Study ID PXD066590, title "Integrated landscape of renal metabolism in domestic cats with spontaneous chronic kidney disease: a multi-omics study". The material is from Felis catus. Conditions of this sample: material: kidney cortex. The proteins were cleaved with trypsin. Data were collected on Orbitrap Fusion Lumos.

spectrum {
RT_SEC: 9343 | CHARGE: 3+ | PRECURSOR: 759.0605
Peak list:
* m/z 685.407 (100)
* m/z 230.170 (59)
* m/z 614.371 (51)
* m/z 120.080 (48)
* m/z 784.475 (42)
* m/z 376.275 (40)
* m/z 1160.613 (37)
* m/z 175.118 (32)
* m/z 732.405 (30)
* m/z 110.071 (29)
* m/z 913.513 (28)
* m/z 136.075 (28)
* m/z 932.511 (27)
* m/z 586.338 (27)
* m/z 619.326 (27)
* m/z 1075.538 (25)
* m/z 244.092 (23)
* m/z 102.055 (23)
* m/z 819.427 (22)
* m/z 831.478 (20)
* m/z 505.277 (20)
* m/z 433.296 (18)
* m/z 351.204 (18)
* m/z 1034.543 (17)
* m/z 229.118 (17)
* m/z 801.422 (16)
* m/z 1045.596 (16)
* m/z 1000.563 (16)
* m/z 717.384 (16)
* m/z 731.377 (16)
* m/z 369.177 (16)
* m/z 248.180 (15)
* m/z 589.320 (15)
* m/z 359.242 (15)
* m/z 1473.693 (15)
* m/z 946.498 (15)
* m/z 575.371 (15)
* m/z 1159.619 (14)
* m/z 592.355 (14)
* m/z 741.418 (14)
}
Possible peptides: {"[TMT6plex]-VVADAVETGEEDVIMEALR": "high, 99%"}
Formula: C94[13C]4H164N23[15N]O35S | Monoisotopic mass: 2274.1616 Da | Precursor error: -0.9 ppm | From protein: Synembryn (RIC8A, A0ABI7W4X4) | Residues: 83-101 | Species: Felis catus | Order taken from the database: V1-D4, T8-E10, M15-E16, A17-L18
Marked peaks: 102.055 [Imm-E]; 175.118 [y(1)]; 230.170 [tag ion]; 359.242 [y(3)]; 614.371 [b(4)]; 619.326 [y(5)]; 685.407 [b(5)]; 732.405 [y(6)]; 784.475 [b(6)]; 831.478 [y(7)]; 913.513 [b(7)]; 946.498 [y(8)]; 1075.538 [y(9)]; 1473.693 [y(13)-H2O]